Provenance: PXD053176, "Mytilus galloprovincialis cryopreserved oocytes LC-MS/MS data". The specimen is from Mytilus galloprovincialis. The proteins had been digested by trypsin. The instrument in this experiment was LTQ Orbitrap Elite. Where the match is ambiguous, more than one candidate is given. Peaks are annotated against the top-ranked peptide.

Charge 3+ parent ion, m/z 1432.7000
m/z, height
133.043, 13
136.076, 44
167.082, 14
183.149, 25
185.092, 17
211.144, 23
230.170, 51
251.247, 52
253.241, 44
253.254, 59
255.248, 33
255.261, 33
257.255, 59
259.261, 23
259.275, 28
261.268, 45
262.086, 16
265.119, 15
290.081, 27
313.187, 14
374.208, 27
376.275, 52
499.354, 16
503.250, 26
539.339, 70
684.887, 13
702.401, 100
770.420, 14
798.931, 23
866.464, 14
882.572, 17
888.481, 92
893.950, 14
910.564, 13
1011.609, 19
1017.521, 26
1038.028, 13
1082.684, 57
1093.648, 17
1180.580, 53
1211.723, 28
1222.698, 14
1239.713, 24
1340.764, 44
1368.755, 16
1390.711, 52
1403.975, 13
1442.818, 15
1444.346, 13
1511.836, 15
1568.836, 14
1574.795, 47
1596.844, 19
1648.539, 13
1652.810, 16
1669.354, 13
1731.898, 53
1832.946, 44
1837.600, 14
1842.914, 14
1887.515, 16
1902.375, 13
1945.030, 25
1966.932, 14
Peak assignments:
mz,ion
133.043,immonium C(cam)
136.076,immonium Y
230.170,whole tag
374.208,internal PLY
376.275,y1
499.354,b2
503.250,internal PLYE
539.339,y2
684.887,b10 2+
702.401,y3
770.420,b12 2+
798.931,b13 2+
882.572,a6
888.481,y4
910.564,b6
1011.609,b7
1017.521,y5
1093.648,b8-NH3
1180.580,y6
1211.723,a9
1222.698,b9-NH3
1239.713,b9
1340.764,a10
1368.755,b10
1390.711,y8
1574.795,y10
1596.844,b13
Ranked matches: {"(tmt)-IRPSQVTVEEGNGYTLTC(cam)EADGDPSPLYEWYYK(tmt)": "strong, 90%"}
Mods: a TMT 6/10/11-plex tag on the N-terminus, carbamidomethylation on C18 and a TMT 6/10/11-plex tag on K33 | Molecular formula: C187[13C]8H289N43[15N]2O62S | Theoretical neutral mass: 4295.0775 Da | Precursor mass error: +0.2 ppm | Matched intensity: 50% | Backbone bonds with an ion: 15 of 32 | Neutral mass: 4295.078 Da